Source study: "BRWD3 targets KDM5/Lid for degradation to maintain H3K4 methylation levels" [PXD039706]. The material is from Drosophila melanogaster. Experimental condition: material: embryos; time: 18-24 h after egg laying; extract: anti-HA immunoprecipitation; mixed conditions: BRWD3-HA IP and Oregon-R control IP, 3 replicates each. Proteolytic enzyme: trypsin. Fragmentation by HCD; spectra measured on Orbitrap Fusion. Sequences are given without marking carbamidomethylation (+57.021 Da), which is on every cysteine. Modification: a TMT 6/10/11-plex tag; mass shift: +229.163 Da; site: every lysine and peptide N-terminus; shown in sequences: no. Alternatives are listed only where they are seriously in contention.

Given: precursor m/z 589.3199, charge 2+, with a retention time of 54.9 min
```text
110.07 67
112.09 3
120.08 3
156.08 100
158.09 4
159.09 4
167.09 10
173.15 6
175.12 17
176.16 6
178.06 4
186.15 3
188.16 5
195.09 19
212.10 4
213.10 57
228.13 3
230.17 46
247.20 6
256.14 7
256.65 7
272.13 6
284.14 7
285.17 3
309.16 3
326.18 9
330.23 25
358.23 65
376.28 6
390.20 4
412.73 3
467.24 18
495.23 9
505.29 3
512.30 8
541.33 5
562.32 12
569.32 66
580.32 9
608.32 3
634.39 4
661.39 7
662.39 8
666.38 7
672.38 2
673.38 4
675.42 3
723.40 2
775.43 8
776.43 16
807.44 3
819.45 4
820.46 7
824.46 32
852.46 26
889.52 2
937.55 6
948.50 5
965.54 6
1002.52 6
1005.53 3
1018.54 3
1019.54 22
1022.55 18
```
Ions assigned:
| m/z | ion |
|---|---|
| 110.07 | H immonium |
| 156.08 | y1 |
| 159.09 | W immonium |
| 195.09 | y2-H2O |
| 212.10 | PGG internal |
| 213.10 | y2 |
| 230.17 | tag ion |
| 256.14 | PW-CO internal |
| 284.14 | PW internal |
| 309.16 | PGGP internal |
| 326.18 | y3 |
| 330.23 | a1 |
| 358.23 | b1 |
| 495.23 | PGGPW internal |
| 512.30 | b3 |
| 541.33 | a4 |
| 569.32 | b4 |
| 608.32 | PGGPWL internal |
| 666.38 | b5 |
| 824.46 | a6 |
| 852.46 | b6 |
| 937.55 | a7 |
| 948.50 | b7-NH3 |
| 965.54 | b7 |
| 1005.53 | b8-NH3 |
| 1022.55 | b8 |
Proposed peptide: QPGGPWLGH
Confidence: very high, 99%
Chemical formula: C52[13C]4H81N14[15N]O13 | Precursor error: +0.8 ppm | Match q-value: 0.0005 | Organism: Drosophila melanogaster | Termini: one end was not made by the enzyme